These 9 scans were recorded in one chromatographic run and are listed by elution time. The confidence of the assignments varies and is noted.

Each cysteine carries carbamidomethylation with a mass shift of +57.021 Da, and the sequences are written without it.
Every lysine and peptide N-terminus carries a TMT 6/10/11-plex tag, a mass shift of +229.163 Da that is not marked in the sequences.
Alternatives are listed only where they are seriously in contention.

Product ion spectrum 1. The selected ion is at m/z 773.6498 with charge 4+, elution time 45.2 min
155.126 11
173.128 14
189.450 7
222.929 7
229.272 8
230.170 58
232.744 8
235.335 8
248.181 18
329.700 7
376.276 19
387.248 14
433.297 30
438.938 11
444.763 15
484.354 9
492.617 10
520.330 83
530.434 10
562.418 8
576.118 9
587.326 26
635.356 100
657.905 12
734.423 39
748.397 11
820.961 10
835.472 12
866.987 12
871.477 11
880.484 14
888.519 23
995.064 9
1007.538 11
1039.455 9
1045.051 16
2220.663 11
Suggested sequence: KADDKS[Phospho]CPSTPSSGATVDSGK - likely; KADDKSCPST[Phospho]PSSGATVDSGK - long shot; KADDKSCPS[Phospho]TPSSGATVDSGK - long shot
Too few site-determining ions to place the modification firmly.
Protein: [F-actin]-monooxygenase MICAL3 (MICAL3, Q7RTP6)
Assignments (top candidate):
230.170,intact tag
376.276,y1
387.248,b3^2
433.297,y2
444.763,b4^2
520.330,y3
635.356,y4
657.905,b6-H3PO4^2
734.423,y5
835.472,y6
880.484,b10-H3PO4^2
888.519,b4

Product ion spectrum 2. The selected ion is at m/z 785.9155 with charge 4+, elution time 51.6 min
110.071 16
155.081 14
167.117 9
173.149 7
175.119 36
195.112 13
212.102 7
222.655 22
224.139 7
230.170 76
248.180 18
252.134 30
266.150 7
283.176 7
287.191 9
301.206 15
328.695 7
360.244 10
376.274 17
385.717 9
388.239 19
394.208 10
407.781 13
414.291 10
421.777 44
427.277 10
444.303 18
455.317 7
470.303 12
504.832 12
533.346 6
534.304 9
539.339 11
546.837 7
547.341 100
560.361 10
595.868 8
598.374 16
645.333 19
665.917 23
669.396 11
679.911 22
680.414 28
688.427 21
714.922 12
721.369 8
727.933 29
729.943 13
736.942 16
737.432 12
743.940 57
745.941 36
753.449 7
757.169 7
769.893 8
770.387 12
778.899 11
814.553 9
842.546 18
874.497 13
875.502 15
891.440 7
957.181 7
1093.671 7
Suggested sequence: GTPKPPGPPAQPPGPPNASS[Phospho]NPDLRR - toss-up; GTPKPPGPPAQPPGPPNAS[Phospho]SNPDLRR - toss-up
Too few site-determining ions to place the modification firmly.
Protein: Misshapen-like kinase 1 (MINK1, Q8N4C8)
Assignments (top candidate):
175.119,y1
222.655,y3^2
230.170,intact tag
252.134,int(PPG)
266.150,int(PPA)
287.191,b1
328.695,y5^2
360.244,a2
385.717,y6^2
388.239,b2
394.208,int(PPAQ)
421.777,b4^2
427.277,y3-NH3
444.303,y3
470.303,b5^2
547.341,b7^2
595.868,b8^2
679.911,b10^2
680.414,b10^2 M+1
743.940,b11^2
778.899,y15-H3PO4^2
814.553,a4
842.546,b4
1093.671,b7

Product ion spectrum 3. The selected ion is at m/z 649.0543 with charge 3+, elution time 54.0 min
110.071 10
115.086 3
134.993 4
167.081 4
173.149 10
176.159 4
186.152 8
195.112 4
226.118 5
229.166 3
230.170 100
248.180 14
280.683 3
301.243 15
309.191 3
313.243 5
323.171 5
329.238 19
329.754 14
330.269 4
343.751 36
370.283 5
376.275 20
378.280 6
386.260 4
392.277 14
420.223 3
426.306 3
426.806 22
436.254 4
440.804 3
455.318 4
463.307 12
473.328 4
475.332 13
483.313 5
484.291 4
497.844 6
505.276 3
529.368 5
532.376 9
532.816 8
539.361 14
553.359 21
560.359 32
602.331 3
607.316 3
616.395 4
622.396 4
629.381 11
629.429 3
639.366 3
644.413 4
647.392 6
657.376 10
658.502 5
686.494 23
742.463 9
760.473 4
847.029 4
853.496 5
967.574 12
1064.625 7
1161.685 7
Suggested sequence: VKPPPQIS[Phospho]PSK - near certain
Mods: phosphorylation on S8 | Chemical formula: C78[13C]12H153N17[15N]3O24P | Protein: BCAS3 microtubule associated cell migration factor (BCAS3, Q9H6U6)
Assignments:
195.112,int(PP)
226.118,int(PQ)
230.170,intact tag
280.683,y3^2
301.243,a1
323.171,int(PPQ)
329.238,b1
343.751,b2^2
376.275,y1
392.277,b3^2
420.223,int(PPPQ)
436.254,int(PPQI)
440.804,b4^2
455.318,int(KP)
463.307,y2
484.291,y7-H3PO4^2
532.816,y8-H3PO4^2
553.359,b6^2
560.359,y3
616.395,precursor-H3PO4^3
629.381,y4-H3PO4
644.413,b8-H3PO4^2
658.502,a2
686.494,b2
742.463,y5-H3PO4
967.574,y7-H3PO4
1064.625,y8-H3PO4
1161.685,y9-H3PO4

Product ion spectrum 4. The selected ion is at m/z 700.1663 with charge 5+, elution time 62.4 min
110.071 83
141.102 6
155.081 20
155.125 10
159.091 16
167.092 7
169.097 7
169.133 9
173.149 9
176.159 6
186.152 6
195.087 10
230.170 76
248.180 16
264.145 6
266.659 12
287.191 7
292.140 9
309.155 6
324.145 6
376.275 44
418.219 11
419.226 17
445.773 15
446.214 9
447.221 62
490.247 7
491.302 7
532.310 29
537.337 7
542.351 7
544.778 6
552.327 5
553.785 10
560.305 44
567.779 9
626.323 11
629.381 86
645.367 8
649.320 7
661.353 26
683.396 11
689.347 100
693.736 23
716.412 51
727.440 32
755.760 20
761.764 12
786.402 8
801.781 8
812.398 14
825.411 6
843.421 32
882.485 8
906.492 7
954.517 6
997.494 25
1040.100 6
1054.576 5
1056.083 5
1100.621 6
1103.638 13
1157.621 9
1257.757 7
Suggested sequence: GCIEPGPGHWGELSRT[Phospho]PVPSKPQDK - likely; GCIEPGPGHWGELS[Phospho]RTPVPSKPQDK - long shot
Too few site-determining ions to place the modification firmly.
Protein: Coiled-coil domain-containing protein 97 (CCDC97, Q96F63)
Assignments (top candidate):
110.071,Imm-H
155.081,int(PG)
159.091,Imm-W
167.092,int(GH-CO)
195.087,int(GH)
230.170,intact tag
287.191,b1
292.140,int(PGH)
309.155,int(PGPG)
324.145,int(HW)
376.275,y1
419.226,a2
446.214,int(PGPGH)
447.221,b2
491.302,y2
532.310,a3
537.337,y5^2
542.351,int(PSK)
560.305,b3
567.779,b9^2
629.381,y7^2
661.353,a4
689.347,b4
716.412,y4
727.440,y9^2
786.402,b5
825.411,b6-H2O
843.421,b6
882.485,int(PSKPQD)
997.494,b8
1040.100,y15-H3PO4^2
1257.757,y7

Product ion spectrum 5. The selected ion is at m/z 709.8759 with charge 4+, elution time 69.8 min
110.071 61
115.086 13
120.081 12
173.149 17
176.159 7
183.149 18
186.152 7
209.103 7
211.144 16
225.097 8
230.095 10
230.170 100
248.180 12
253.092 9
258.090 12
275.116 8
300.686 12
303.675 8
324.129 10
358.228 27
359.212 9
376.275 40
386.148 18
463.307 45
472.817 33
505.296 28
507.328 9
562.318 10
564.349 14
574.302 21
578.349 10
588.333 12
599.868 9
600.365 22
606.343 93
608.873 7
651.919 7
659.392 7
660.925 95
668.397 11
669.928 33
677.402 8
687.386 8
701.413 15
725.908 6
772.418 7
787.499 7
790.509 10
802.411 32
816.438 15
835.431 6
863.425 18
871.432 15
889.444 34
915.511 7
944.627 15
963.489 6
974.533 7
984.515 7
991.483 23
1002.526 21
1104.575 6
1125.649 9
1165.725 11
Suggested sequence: QFTPCQLLADHANS[Phospho]PNKK - near certain
Mods: phosphorylation on S14 | Chemical formula: C113[13C]12H202N30[15N]3O37PS | Protein: Trifunctional enzyme subunit alpha, mitochondrial (HADHA, P40939)
Assignments:
110.071,Imm-H
120.081,Imm-F
230.170,intact tag
324.129,int(ADH)
358.228,b1
376.275,y1
386.148,int(PCQ)
472.817,y4^2
505.296,b2
507.328,y5-H3PO4^2
564.349,y6-H3PO4^2
578.349,a3
588.333,b3-H2O
599.868,y7-H3PO4^2
606.343,b3
668.397,y8-H3PO4^2
725.908,y9-H3PO4^2
835.431,a5
863.425,b5
944.627,y4
963.489,a6
991.483,b6
1104.575,b7

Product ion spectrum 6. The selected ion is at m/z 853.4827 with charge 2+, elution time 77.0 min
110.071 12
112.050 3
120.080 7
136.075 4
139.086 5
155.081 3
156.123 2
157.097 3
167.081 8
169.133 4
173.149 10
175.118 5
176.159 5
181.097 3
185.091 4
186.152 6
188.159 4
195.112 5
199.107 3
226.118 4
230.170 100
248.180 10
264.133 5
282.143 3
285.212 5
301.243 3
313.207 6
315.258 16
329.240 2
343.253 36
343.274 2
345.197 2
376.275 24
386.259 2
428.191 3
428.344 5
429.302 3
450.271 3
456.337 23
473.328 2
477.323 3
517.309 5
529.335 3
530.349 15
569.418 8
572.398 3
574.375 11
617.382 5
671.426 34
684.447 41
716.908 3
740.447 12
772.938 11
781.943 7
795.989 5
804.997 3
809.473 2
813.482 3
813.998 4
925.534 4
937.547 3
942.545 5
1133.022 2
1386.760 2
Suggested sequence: LLLDPSS[Phospho]PPTK - very likely
Mods: phosphorylation on S7 | Chemical formula: C69[13C]8H131N14[15N]2O24P | Protein: Ragulator complex protein LAMTOR1 (LAMTOR1, Q6IAA8)
Assignments:
230.170,intact tag
315.258,a1
343.253,b1
376.275,y1
428.344,a2
456.337,b2
477.323,y2
569.418,b3
574.375,y3
671.426,y4
684.447,b4
740.447,y5-H3PO4
937.547,b7-H3PO4

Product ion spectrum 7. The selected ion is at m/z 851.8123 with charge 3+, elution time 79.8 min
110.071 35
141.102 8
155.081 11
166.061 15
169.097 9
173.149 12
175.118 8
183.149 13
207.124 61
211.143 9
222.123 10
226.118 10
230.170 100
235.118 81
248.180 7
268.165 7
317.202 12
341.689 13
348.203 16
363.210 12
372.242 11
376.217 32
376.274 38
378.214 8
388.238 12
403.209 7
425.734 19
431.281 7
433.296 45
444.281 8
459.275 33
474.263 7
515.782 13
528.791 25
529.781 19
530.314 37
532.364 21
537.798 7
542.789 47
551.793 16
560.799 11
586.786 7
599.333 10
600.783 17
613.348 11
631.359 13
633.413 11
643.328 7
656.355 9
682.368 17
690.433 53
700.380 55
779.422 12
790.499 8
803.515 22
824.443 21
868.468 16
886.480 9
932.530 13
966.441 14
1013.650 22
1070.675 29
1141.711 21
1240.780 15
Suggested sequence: SAAATS[Phospho]PAPHLVAGPLLGTVGK - near certain
Mods: phosphorylation on S6 | Chemical formula: C106[13C]8H192N27[15N]2O34P | Protein: Protein capicua homolog (CIC, Q96RK0)
Assignments:
110.071,Imm-H
141.102,int(PA-CO)
155.081,int(GP)
169.097,int(PA)
183.149,int(PL-CO)
207.124,int(PH-CO)
211.143,int(PL)
226.118,int(AGP)
230.170,intact tag
235.118,int(PH)
268.165,int(GPL)
317.202,b1
348.203,int(PHL)
376.274,y1
388.238,b2
403.209,int(PAPH)
431.281,a3
433.296,y2
459.275,b3
530.314,b4
532.364,y3
551.793,b10-H3PO4^2
600.783,b10^2
613.348,b5-H2O
631.359,b5
633.413,y4
690.433,y5
700.380,b6-H3PO4
803.515,y6
868.468,b8-H3PO4
966.441,b8
1013.650,y8
1070.675,y9
1141.711,y10
1240.780,y11

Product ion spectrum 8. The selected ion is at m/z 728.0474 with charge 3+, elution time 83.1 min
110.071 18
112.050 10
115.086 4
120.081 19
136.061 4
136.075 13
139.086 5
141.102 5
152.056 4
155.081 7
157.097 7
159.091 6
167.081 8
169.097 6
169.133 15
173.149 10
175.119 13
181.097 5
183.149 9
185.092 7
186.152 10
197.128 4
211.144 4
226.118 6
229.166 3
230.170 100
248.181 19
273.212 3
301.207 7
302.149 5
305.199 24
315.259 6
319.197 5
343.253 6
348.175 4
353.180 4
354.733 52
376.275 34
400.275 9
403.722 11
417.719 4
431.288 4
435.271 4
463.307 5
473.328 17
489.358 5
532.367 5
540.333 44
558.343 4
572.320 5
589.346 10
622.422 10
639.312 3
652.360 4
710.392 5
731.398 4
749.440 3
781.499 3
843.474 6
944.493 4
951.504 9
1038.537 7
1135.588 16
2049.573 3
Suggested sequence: AVGT[Phospho]PVAAAPSSGFAPGFLR - very likely
Mods: phosphorylation on T4 | Chemical formula: C94[13C]4H154N24[15N]O29P | Protein: mRNA decay activator protein ZFP36L2 (ZFP36L2, P47974)
Assignments:
120.081,Imm-F
175.119,y1
226.118,int(APG)
230.170,intact tag
273.212,a1
301.207,b1
302.149,int(PGF)
400.275,b2
435.271,y3
540.333,b4-H3PO4
572.320,y5-NH3
589.346,y5
951.504,y9
1038.537,y10
1135.588,y11

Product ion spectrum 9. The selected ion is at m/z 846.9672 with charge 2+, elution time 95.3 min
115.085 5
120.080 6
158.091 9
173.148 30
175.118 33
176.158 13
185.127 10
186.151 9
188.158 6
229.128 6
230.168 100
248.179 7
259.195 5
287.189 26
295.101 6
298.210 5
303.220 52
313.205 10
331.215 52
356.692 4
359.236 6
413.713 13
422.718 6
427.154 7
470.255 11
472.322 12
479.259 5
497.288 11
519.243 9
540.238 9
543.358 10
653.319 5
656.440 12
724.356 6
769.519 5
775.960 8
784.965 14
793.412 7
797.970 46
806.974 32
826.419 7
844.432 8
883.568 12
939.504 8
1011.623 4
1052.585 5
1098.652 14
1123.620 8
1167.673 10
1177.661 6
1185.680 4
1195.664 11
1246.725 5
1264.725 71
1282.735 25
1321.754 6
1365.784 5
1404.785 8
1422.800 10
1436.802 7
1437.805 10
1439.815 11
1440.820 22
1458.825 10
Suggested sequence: TPS[Phospho]SQNLLALLAR - toss-up; T[Phospho]PSSQNLLALLAR - toss-up
Too few site-determining ions to place the modification firmly.
Protein: Serine/threonine-protein kinase ULK1 (ULK1, O75385)
Assignments (top candidate):
158.091,y1-NH3
175.118,y1
185.127,int(LA)
229.128,y2-NH3
230.168,intact tag
298.210,int(LLA)
303.220,a1
331.215,b1
359.236,y3
472.322,y4
497.288,b3-H3PO4
543.358,y5
656.440,y6
769.519,y7
797.970,precursor-H3PO4^2
826.419,b6-H3PO4
883.568,y8
939.504,b7-H3PO4
1011.623,y9
1052.585,b8-H3PO4
1098.652,y10
1123.620,b9-H3PO4
1167.673,y11-H3PO4
1264.725,y12-H3PO4

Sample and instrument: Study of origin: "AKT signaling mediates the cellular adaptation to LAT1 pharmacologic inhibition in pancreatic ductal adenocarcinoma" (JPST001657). The sample comes from Homo sapiens. Cell lysates digested, labelled with tandem mass tags, phosphopeptides enriched by immobilized metal affinity chromatography (stepwise elution fractions); LC-MS/MS on a Q Exactive with MS2-based TMT quantitation. Protein digestion was performed with trypsin. The spectra were recorded on Q Exactive.